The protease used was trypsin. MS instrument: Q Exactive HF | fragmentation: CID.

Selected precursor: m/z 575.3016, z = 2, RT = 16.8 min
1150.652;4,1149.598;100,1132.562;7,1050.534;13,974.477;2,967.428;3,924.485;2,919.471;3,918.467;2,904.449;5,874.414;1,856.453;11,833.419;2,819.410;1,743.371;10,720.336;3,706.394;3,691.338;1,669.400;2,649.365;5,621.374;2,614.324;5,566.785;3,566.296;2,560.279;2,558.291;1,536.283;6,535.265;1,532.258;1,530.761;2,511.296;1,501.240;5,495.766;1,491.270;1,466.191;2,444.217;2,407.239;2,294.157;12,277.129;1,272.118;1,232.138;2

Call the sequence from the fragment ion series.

Precursor m/z 575.3016, charge 2+, neutral mass 1148.589 Da.

y series from the C-terminal end, starting value H2O + H+ (19.018):
y2 232.138: +213.120 = a gap that may be G + R, or N + V (this step gives no order)
y4 444.217: +212.079 = a gap that may be D + P (this step gives no order)
y5 501.240: +57.023 = G
y6 614.324: +113.084 = L/I
y7 743.371: +129.047 = E
y8 856.453: +113.082 = L/I
y9 1050.534: +194.081 = H(+57.02)
From the final y ion to the whole peptide (MH+): 99.06 = V

Take a proton (1.007) as the start and read the b series from the N-terminus:
b2 294.157: +293.150 = a gap that may be H + R (this step gives no order)
b3 407.239: +113.082 = L/I
b4 536.283: +129.044 = E
b5 649.365: +113.082 = L/I
b6 706.394: +57.029 = G
b8 918.467: +212.073 = a gap that may be D + P (this step gives no order)
Step from the last b ion to MH+ less water: 213.12 = a gap that may be G + R, or N + V (this step gives no order)

What the steps support is VH[+57.0215]LELG<212.073><213.120>; they leave the rest open. Any L could be I.

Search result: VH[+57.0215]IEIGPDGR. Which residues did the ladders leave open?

Gap 212.073 -> PD (212.080)
Gap 213.120 -> GR (213.123)
Peptide mass: 1148.594 Da (calculated).

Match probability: 90%
Annotation: 232.138 y2+ | 294.157 b2+ | 407.239 b3+ | 444.217 y4+ | 501.240 y5+ | 536.283 b4+ | 566.296 p-H2O++ | 566.785 p-NH3++ | 614.324 y6+ | 621.374 a5+ | 649.365 b5+ | 706.394 b6+ | 743.371 y7+ | 856.453 y8+ | 918.467 b8+ | 1050.534 y9+ | 1149.598 p+